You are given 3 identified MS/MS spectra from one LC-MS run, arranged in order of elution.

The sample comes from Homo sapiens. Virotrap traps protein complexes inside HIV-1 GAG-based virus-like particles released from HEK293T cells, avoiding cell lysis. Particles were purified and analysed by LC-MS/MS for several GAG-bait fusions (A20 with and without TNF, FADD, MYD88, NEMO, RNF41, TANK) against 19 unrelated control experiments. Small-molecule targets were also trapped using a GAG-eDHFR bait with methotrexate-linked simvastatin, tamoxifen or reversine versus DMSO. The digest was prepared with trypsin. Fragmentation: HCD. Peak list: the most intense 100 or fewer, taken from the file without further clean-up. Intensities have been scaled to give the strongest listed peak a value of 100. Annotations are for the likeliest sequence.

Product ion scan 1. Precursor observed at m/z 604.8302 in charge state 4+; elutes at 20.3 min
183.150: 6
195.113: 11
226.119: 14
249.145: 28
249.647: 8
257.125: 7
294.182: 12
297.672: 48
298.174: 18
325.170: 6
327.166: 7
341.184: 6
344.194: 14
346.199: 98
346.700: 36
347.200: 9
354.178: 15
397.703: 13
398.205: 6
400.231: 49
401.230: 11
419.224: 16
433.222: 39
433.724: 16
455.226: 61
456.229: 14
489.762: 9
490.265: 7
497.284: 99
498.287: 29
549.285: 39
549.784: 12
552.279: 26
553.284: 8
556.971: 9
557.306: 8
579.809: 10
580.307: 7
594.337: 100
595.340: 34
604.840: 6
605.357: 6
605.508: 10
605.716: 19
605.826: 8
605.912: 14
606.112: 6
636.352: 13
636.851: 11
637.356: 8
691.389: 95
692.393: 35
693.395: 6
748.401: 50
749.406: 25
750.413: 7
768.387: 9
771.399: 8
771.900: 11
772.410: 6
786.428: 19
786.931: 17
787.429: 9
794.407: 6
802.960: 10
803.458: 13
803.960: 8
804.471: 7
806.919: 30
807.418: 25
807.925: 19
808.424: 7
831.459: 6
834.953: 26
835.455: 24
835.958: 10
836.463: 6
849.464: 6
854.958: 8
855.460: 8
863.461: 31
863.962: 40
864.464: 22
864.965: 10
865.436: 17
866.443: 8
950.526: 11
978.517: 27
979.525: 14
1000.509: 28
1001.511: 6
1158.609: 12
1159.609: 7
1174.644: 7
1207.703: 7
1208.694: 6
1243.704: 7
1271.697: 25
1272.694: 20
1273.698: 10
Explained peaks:
400.231,y4
497.284,y5
249.145,y5++
594.337,y6
297.672,y6++
691.389,y7
346.199,y7++
786.428,y15++
834.953,y16++
556.971,y16+++
327.166,b3
455.226,b4
552.279,b5
748.401,b7
771.399,b14++
806.919,b15++
863.461,b16++
802.960,y16-CH4SO++
195.113,internal PP
226.119,internal PQ
257.125,internal QQ
294.182,internal PPV
354.178,internal PQQ
249.647,y5++ M+1
298.174,y6++ M+1
346.700,y7++ M+1
347.200,y7++ M+2
456.229,b4 M+1
498.287,y5 M+1
553.284,b5 M+1
557.306,y16+++ M+1
595.340,y6 M+1
692.393,y7 M+1
693.395,y7 M+2
749.406,b7 M+1
750.413,b7 M+2
771.900,b14++ M+1
786.931,y15++ M+1
787.429,y15++ M+2
803.458,y16-CH4SO++ M+1
803.960,y16-CH4SO++ M+2
807.418,b15++ M+1
807.925,b15++ M+2
808.424,b15++ M+3
835.455,y16++ M+1
835.958,y16++ M+2
836.463,y16++ M+3
863.962,b16++ M+1
864.464,b16++ M+2
864.965,b16++ M+3
Top candidate: TPQQPPVPPQRPM(+15.99)AALPPPPAGR
Assignment confidence: confident, 99%
Protein: Lymphocyte cytosolic protein 2 (LCP2, Q13094) | Protein positions: 182-204

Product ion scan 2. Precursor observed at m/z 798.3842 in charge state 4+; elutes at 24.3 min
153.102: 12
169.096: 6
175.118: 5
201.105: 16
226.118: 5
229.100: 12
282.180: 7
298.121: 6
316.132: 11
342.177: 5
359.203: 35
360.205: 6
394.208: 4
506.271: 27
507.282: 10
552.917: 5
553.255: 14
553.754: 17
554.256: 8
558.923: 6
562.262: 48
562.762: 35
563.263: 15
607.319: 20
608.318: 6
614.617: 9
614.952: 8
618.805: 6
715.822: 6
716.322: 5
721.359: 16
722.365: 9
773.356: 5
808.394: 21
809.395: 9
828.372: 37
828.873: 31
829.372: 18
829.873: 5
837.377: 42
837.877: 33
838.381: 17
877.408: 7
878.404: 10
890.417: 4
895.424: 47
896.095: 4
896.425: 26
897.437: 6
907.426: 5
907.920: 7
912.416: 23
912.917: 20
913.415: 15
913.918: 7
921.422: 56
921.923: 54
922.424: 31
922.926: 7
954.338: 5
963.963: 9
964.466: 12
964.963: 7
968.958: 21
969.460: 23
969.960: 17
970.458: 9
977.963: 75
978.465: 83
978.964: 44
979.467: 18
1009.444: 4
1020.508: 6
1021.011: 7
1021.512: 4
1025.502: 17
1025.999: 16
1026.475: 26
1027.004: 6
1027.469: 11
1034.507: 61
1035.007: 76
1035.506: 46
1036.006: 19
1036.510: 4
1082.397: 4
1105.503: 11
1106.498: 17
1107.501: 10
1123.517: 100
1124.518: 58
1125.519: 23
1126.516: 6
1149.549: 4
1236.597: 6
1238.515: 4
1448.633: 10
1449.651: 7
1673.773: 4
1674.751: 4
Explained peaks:
175.118,y1
359.203,y3
506.271,y4
607.319,y5
721.359,y6
808.394,y7
895.424,y8
1026.475,y9
1123.517,y10
562.262,y10++
1236.597,y11
618.805,y11++
954.338,b8
1082.397,b9
1448.633,b12
773.356,b13++
837.377,b14++
921.422,b16++
614.617,b16+++
977.963,b17++
1034.507,b18++
342.177,y3-NH3
877.408,y8-H2O
878.404,y8-NH3
1009.444,y9-NH3
1105.503,y10-H2O
1106.498,y10-NH3
553.255,y10-H2O++
553.754,y10-NH3++
715.822,b12-H2O++
828.372,b14-H2O++
912.416,b16-H2O++
968.958,b17-H2O++
1025.502,b18-H2O++
169.096,internal PA
201.105,internal PM-CO
226.118,internal PQ
229.100,internal PM
282.180,internal PAL
298.121,internal PMS-H2O
316.132,internal PMS
394.208,internal PQPA
360.205,y3 M+1
554.256,y10-NH3++ M+1
562.762,y10++ M+1
563.263,y10++ M+2
608.318,y5 M+1
614.952,b16+++ M+1
716.322,b12-H2O++ M+1
722.365,y6 M+1
809.395,y7 M+1
828.873,b14-H2O++ M+1
829.372,b14-H2O++ M+2
829.873,b14-H2O++ M+3
837.877,b14++ M+1
838.381,b14++ M+2
896.425,y8 M+1
912.917,b16-H2O++ M+1
913.415,b16-H2O++ M+2
913.918,b16-H2O++ M+3
921.923,b16++ M+1
922.424,b16++ M+2
922.926,b16++ M+3
969.460,b17-H2O++ M+1
969.960,b17-H2O++ M+2
970.458,b17-H2O++ M+3
978.465,b17++ M+1
978.964,b17++ M+2
979.467,b17++ M+3
1025.999,b18-H2O++ M+1
1035.007,b18++ M+1
1035.506,b18++ M+2
1036.006,b18++ M+3
1107.501,y10-NH3 M+1
1124.518,y10 M+1
1125.519,y10 M+2
1126.516,y10 M+3
Top candidate: ENDEDDVHQRPLPQPALLPMSSNTFPSR
Assignment confidence: confident, 99%
Protein: Lymphocyte cytosolic protein 2 (LCP2, Q13094) | Protein positions: 318-345

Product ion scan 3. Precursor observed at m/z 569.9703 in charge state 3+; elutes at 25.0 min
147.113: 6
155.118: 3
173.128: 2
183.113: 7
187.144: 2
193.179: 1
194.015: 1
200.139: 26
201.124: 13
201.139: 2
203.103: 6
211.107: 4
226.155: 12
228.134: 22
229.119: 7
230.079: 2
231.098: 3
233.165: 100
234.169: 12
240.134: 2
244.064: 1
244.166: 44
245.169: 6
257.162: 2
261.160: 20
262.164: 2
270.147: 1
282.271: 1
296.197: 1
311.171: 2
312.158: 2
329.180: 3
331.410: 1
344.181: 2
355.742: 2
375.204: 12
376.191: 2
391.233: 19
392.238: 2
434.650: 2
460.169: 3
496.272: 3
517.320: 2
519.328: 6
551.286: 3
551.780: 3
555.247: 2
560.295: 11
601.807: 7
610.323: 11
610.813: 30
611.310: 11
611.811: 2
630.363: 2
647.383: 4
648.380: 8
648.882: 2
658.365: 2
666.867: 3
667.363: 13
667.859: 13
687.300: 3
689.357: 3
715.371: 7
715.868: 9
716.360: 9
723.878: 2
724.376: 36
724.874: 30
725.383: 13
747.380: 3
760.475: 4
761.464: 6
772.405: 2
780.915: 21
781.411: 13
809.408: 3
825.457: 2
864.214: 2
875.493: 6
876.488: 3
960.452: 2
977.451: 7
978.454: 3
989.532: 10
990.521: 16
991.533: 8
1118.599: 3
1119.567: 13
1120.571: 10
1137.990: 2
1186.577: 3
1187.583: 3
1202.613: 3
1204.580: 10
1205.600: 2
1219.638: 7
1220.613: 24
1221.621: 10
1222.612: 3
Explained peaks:
147.113,y1
244.166,y2
391.233,y3
519.328,y4
647.383,y5
760.475,y6
875.493,y7
990.521,y8
1119.567,y9
560.295,y9++
1220.613,y10
610.813,y10++
724.376,y12++
780.915,y13++
261.160,b2
375.204,b3
226.155,y2-H2O
630.363,y5-NH3
551.286,y9-H2O++
551.780,y9-NH3++
1202.613,y10-H2O
601.807,y10-H2O++
715.371,y12-H2O++
715.868,y12-NH3++
233.165,a2
200.139,internal LN-CO
201.124,internal DI-CO
203.103,internal TE-CO
228.134,internal LN
229.119,internal DI
231.098,internal TE
257.162,internal QK
311.171,internal NLT-H2O
329.180,internal NLT
344.181,internal LTE
234.169,a2 M+1
245.169,y2 M+1
262.164,b2 M+1
392.238,y3 M+1
611.310,y10++ M+1
611.811,y10++ M+2
724.874,y12++ M+1
781.411,y13++ M+1
876.488,y7 M+1
991.533,y8 M+1
1120.571,y9 M+1
1221.621,y10 M+1
Top candidate: FLNLTEN(+0.98)DIQKFPK
Assignment confidence: fairly confident, 95%
Not ruled out: FLNLTENDIQ(+0.98)KFPK, doubtful, 5%
The doubt is over which residue is modified.
Protein: Lymphocyte cytosolic protein 2 (LCP2, Q13094) | Protein positions: 46-59